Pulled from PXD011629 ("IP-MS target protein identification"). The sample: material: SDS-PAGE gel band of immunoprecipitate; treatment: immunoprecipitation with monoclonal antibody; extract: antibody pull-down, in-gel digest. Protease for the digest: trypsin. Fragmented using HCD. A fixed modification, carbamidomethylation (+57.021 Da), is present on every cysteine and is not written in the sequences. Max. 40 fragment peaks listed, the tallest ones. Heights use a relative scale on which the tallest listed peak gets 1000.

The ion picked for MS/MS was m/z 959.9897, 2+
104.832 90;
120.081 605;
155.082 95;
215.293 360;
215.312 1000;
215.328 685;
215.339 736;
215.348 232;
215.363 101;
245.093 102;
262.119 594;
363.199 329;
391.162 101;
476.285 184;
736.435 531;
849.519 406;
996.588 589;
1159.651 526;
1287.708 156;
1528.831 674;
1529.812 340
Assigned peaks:
| m/z | ion |
|---|---|
| 120.081 | immonium F |
| 155.082 | int. PG |
| 245.093 | b2-NH3+ |
| 262.119 | b2+ |
| 363.199 | y3+ |
| 391.162 | b3+ |
| 476.285 | y4+ |
| 736.435 | y6+ |
| 849.519 | y7+ |
| 996.588 | y8+ |
| 1159.651 | y9+ |
| 1287.708 | y10+ |
Match: FNEPGSQYFIFLLSTR
Estimated confidence: 99%
Calculated monoisotopic mass: 1917.9625 Da
Share of listed intensity explained: 50%
Organism: Homo sapiens
Order not shown by the fragments: F1-N2, P4-S6, F11-L12, S14-R16